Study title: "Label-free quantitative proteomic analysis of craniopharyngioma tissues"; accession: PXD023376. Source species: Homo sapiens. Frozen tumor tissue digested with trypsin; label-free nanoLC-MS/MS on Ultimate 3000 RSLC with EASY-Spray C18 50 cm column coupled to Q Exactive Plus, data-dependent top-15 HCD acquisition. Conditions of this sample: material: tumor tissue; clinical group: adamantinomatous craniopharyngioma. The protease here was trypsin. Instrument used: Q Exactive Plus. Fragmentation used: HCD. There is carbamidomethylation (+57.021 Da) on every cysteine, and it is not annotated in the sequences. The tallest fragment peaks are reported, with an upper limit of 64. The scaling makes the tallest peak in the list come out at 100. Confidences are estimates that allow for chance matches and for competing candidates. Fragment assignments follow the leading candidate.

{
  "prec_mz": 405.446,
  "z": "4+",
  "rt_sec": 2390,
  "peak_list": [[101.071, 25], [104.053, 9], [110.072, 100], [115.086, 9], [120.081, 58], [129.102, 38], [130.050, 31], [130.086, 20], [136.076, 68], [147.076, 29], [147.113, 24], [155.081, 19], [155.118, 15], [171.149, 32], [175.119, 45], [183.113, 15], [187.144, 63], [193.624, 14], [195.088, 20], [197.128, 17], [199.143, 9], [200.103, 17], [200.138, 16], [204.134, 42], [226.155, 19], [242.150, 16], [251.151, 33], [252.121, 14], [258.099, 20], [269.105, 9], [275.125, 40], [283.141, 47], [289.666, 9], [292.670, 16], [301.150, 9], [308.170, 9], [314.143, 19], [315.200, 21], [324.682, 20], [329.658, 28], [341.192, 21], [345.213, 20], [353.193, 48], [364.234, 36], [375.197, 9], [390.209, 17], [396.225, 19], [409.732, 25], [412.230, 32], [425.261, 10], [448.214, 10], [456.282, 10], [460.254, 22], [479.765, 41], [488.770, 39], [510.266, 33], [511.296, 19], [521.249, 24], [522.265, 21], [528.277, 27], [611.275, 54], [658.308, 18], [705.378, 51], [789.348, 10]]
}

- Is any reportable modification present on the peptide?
  Modifications to report: none.

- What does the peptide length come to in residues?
  13 residues in total.

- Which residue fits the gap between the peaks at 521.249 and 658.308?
  Delta = 137.059; match: histidine (H) (residue mass 137.059).

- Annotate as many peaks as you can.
  y1+ (175.12); y3+ (390.21); y4+ (521.25); y5+ (658.31); y5++ (329.66); y6+ (789.35); b2+ (275.13); b4++ (252.12); Q immonium (101.07); M immonium (104.05); H immonium (110.07)

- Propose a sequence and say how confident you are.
  1. HHIDDLVMHMSQR - 99%
Likely also present: QATINIGTIGHVAHGK (4+, m/z 404.98): y1+ (147.11); b2+ (200.10); y2+ (204.13); b3+ (301.15); y3+ (341.19); y4+ (412.23); y5+ (511.30); b5+ (528.28); y7+ (705.38)